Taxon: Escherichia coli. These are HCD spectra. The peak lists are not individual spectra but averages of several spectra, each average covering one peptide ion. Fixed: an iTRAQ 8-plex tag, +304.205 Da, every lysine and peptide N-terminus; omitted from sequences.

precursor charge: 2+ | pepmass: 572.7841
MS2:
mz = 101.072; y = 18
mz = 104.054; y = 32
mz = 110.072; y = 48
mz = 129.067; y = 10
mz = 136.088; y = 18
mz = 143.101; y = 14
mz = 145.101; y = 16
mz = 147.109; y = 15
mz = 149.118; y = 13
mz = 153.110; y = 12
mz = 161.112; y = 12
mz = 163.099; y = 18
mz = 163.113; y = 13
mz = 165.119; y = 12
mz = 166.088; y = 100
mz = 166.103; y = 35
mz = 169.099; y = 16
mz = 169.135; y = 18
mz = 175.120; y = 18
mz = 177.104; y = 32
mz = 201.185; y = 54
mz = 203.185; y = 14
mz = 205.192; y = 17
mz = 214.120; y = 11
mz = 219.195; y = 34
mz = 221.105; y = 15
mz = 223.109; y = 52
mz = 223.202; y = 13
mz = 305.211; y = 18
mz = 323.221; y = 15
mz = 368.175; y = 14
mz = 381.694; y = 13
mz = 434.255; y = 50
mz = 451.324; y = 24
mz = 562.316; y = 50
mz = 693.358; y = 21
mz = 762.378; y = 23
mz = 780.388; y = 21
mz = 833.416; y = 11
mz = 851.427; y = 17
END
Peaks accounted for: [(166.088, "y1 +F"), (223.109, "y2 +G"), (434.255, "b1 +E"), (562.316, "b2 +Q"), (693.358, "b3 +M"), (780.388, "b4 +S"), (851.427, "b5 +A"), (762.378, "b4-H2O"), (833.416, "b5-H2O"), (101.072, "immonium Q"), (104.054, "immonium M"), (305.211, "cleaved tag")]
Candidate peptides:
- EQMSAAGF (confident, 99%)
Taxon: Escherichia coli